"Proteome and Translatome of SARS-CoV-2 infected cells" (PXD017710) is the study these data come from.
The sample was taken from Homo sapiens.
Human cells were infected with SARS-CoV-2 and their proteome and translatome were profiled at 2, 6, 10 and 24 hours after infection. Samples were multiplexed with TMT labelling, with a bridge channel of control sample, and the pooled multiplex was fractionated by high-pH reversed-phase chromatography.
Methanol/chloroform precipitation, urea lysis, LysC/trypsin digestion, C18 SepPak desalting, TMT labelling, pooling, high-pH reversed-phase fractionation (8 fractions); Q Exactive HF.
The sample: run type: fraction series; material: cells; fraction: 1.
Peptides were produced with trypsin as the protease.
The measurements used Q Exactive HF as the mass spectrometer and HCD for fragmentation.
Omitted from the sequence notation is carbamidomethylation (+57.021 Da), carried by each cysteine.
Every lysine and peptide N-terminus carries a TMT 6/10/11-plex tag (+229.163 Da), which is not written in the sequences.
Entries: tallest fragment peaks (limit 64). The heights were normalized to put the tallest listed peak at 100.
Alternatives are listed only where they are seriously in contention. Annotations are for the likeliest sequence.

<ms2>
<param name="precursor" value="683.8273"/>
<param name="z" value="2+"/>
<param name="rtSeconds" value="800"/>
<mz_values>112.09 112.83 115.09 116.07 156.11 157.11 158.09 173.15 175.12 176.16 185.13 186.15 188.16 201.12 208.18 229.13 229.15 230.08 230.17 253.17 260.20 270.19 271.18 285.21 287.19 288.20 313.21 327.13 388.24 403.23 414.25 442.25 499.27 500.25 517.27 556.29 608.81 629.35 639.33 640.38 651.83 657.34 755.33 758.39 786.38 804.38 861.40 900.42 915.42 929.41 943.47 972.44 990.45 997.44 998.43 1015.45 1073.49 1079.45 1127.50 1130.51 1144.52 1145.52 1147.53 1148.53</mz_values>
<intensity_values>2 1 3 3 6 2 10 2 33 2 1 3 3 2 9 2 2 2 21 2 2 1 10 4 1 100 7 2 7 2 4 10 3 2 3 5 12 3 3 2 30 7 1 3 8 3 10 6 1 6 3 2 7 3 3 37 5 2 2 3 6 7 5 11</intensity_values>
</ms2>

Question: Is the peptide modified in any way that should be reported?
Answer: Yes, as follows: oxidation on M1.

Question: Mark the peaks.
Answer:
y1 +R: 175.12
y2 +L: 288.20
y3 +D: 403.23
y4 +N: 517.27
y7 +GTE: 804.38
y8 +G: 861.40
y9 +E: 990.45
b8: 1079.45
y1-H2O: 157.11
y1-NH3: 158.09
y2-H2O: 270.19
y2-NH3: 271.18
y4-NH3: 500.25
y9-H2O: 972.44
b2-CH4SO: 442.25
b3-CH4SO: 499.27
b4-CH4SO: 556.29
b5-CH4SO: 657.34
b6-CH4SO: 786.38
b7-CH4SO: 900.42
b8-CH4SO: 1015.45
precursor-CH4SO(2+): 651.83
int(ND): 230.08
R-NH3 immonium: 112.09
whole tag: 230.17

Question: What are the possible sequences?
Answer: M[+15.9949]EGGTENDLR - firm